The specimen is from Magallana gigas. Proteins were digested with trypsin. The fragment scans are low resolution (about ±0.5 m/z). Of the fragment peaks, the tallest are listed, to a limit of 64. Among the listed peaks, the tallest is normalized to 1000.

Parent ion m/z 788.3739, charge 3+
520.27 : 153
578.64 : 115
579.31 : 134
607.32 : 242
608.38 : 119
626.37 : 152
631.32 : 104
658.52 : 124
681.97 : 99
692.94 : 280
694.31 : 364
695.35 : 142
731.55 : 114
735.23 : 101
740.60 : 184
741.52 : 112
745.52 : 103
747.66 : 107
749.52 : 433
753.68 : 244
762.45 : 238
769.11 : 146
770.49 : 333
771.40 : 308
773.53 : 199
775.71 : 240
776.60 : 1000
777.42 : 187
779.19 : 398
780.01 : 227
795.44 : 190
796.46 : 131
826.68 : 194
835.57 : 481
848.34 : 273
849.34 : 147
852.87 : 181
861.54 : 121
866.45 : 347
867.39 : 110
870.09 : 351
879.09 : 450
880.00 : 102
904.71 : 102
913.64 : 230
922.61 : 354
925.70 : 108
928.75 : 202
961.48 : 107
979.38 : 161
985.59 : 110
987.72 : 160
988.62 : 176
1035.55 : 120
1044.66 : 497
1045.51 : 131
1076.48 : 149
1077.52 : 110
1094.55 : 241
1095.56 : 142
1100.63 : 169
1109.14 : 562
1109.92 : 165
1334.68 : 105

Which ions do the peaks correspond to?
520.27	y4
607.32	y5
694.31	y6
795.44	y7
866.45	y8
979.38	y9
1094.55	y10
735.23	y13^2
631.32	b5
692.94	b11^2
749.52	b12^2
835.57	b14^2
879.09	b15^2
922.61	b16^2
1044.66	b18^2
1109.14	b19^2
961.48	y9-H2O
870.09	b15-H2O^2
608.38	y5+i
695.35	y6+i
867.39	y8+i
1095.56	y10+i

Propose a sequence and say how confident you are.
SREEETYNFLDLATSSMLEK (99%)